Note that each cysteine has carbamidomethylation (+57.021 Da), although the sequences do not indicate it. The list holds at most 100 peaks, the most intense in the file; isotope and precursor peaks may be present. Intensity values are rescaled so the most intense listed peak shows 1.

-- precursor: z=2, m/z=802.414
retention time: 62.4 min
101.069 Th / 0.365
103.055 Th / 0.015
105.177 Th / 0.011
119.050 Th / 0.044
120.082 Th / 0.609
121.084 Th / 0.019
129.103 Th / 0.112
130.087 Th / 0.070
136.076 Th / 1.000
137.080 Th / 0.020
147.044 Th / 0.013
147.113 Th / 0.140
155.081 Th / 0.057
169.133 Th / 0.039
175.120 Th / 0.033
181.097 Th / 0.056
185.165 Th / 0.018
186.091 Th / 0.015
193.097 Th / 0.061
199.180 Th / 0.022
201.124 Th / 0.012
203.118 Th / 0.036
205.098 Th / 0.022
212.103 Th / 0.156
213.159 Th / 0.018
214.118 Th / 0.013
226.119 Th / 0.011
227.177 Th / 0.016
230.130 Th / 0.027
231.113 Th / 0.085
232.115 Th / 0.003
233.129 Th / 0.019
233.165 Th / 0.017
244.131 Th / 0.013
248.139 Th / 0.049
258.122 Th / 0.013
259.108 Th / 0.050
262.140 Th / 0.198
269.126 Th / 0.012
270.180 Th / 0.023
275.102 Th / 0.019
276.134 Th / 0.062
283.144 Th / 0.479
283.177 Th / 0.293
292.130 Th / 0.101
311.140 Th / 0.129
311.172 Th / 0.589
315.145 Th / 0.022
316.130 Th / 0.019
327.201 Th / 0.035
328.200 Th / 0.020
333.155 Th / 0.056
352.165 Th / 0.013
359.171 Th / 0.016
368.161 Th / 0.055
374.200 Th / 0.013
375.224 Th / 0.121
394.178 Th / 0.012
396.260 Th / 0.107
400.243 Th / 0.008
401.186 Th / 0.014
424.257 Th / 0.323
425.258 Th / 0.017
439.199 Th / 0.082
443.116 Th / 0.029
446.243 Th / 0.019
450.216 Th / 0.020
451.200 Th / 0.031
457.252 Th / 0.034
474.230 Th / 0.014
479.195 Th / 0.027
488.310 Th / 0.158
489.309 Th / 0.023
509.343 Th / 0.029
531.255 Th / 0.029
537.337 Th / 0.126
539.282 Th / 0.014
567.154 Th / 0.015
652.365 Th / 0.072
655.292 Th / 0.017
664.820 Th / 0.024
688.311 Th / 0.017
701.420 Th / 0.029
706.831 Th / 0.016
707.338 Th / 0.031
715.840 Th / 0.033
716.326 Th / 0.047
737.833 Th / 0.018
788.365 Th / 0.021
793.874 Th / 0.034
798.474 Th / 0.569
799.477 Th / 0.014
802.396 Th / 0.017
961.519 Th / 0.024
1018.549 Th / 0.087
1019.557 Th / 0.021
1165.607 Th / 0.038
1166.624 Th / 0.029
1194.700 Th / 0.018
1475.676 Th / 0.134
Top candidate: FYQFGYPGGVIIDK
Confidence in the match: 0.99
Runners-up: nothing close
Molecular formula: C79H110N16O20 | Monoisotopic mass: 1602.8082 Da | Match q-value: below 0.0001 | Source protein: tRNA N6-adenosine threonylcarbamoyltransferase (tsaD, A0A0B7GW34) | Residues: 171-184 | Neutral mass: 1602.813 Da | Residues the ladder does not order: F1-Y2, F4-Y6, G8-V10
Fragment ions: 136.076 is Imm-Y | 120.082 is Imm-F | 311.172 is PGGV internal | 798.474 is y8+ | 283.144 is a2+ | 424.257 is PGGVI internal | 262.140 is y2+ | 488.310 is y4+ | 212.103 is PGG internal | 147.113 is y1+ | 311.140 is b2+ | 537.337 is PGGVII internal | 375.224 is y3+ | 129.103 is y1-H2O+ | 292.130 is YQ internal | 439.199 is b3+ | 130.087 is y1-NH3+ | 276.134 is QF internal | 155.081 is PG internal | 333.155 is QFG internal | 368.161 is FGY internal | 248.139 is QF-CO internal | 327.201 is GGVI internal | 701.420 is y7+ | 270.180 is GVI internal | 489.309 is y4+ isotope | 199.180 is II-CO internal | 205.098 is FG internal | 137.080 is Imm-Y isotope | 121.084 is Imm-F isotope | 185.165 is VI-CO internal | 213.159 is VI internal | 425.258 is PGGVI internal isotope | 227.177 is II internal | 799.477 is y8+ isotope | 214.118 is GGV internal | 244.131 is y2-H2O+

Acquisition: Sample conditions: material: cell pellet. Digestion enzyme: trypsin. The mass spectrometer used for acquisition was Q Exactive.